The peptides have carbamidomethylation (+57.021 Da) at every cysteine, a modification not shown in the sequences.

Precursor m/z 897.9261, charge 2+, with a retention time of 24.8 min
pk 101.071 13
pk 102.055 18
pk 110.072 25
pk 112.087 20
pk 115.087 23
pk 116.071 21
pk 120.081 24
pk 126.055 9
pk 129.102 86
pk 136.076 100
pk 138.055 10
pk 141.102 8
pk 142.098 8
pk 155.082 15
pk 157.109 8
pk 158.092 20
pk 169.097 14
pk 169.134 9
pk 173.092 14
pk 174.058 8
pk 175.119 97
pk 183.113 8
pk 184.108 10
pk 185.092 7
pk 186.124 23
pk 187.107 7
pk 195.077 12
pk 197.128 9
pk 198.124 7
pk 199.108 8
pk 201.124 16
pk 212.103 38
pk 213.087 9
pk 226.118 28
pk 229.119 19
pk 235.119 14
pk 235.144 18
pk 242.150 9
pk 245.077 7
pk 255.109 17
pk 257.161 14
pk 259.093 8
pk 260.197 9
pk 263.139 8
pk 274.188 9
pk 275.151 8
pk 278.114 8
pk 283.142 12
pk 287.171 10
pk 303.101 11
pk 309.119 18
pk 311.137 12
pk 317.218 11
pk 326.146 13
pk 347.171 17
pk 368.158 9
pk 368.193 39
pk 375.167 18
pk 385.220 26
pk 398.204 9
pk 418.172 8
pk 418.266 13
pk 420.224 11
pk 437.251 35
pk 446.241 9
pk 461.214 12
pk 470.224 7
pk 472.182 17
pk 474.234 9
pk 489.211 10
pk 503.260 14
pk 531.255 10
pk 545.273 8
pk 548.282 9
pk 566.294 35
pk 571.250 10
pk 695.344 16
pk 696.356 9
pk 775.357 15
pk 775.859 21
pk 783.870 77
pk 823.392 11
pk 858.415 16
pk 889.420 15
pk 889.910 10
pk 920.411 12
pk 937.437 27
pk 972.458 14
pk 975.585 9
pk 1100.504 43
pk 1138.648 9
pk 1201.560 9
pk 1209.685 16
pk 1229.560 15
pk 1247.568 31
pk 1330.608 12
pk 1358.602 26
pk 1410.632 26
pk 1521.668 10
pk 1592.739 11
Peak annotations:
mz,ion
175.119,y1
274.188,y2
437.251,y3
566.294,y4
823.392,y6
937.437,y7
1247.568,y9
1410.632,y10
783.870,y11^2
229.119,b2
385.220,b3
548.282,b4
858.415,b6
972.458,b7
1229.560,b9
1358.602,b10
1521.668,b11
157.109,y1-H2O
158.092,y1-NH3
257.161,y2-NH3
420.224,y3-NH3
920.411,y7-NH3
775.357,y11-NH3^2
368.193,b3-NH3
531.255,b4-NH3
201.124,a2
1201.560,a9
1330.608,a10
889.420,parent-NH3^2
235.144,internal YV-CO
259.093,internal EE
263.139,internal YV
278.114,internal YN
283.142,internal YF-CO
311.137,internal YF
101.071,Q immonium
102.055,E immonium
112.087,R-NH3 immonium
120.081,F immonium
136.076,Y immonium
775.859,y11-NH3^2 M+1
Interpretation: LDRYFYNQEEYVR
Certainty: 99%
Alternative assignments: n/a
PTMs: none | Calculated monoisotopic mass: 1793.8373 Da | Precursor error: +0.2 ppm | Intensity explained: 53% | Bond coverage: 9 of 12

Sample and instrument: The sample was taken from Homo sapiens. The method of fragmentation was HCD.